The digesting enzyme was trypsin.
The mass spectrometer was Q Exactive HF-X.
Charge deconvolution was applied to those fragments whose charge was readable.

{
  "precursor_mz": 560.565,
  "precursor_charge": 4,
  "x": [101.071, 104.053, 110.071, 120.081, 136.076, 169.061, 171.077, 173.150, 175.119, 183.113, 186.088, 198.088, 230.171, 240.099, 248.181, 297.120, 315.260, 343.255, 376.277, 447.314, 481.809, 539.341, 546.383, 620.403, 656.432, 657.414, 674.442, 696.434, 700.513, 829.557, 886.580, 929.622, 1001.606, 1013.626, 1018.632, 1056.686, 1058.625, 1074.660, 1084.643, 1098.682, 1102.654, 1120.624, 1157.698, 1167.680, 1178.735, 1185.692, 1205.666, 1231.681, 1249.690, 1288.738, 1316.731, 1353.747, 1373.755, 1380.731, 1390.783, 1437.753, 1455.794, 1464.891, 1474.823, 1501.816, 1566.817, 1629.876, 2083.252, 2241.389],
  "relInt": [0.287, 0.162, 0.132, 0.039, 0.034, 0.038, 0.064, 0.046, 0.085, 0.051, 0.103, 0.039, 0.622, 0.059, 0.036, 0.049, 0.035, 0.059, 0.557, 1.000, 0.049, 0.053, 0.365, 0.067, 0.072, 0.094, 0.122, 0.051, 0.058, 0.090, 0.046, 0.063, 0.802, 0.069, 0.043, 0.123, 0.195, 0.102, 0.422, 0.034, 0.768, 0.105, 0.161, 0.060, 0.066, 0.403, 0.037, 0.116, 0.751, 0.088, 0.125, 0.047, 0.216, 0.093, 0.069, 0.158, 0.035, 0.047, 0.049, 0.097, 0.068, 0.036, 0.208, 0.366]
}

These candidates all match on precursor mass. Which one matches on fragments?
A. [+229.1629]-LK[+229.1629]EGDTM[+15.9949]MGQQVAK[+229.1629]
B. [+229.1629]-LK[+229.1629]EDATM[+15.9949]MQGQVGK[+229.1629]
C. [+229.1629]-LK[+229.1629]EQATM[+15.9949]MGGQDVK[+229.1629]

Answer: A
Matched b and y ions stand at 13 for A, 4 for B and 4 for C.

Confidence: 0.95
Explained peaks:
m/z 376.277: y1
m/z 447.314: y2
m/z 546.383: y3
m/z 674.442: y4
m/z 343.255: b1
m/z 700.513: b2
m/z 829.557: b3
m/z 886.580: b4
m/z 1001.606: b5
m/z 1102.654: b6
m/z 1249.690: b7
m/z 1380.731: b8
m/z 1437.753: b9
m/z 656.432: y4-H2O
m/z 657.414: y4-NH3
m/z 1084.643: b6-H2O
m/z 1185.692: b7-CH4SO
m/z 1231.681: b7-H2O
m/z 1316.731: b8-CH4SO
m/z 1373.755: b9-CH4SO
m/z 1501.816: b10-CH4SO
m/z 1629.876: b11-CH4SO
m/z 315.260: a1
m/z 1074.660: a6
m/z 186.088: internal-GQ
m/z 101.071: immonium Q
m/z 104.053: immonium M
m/z 230.171: tag ion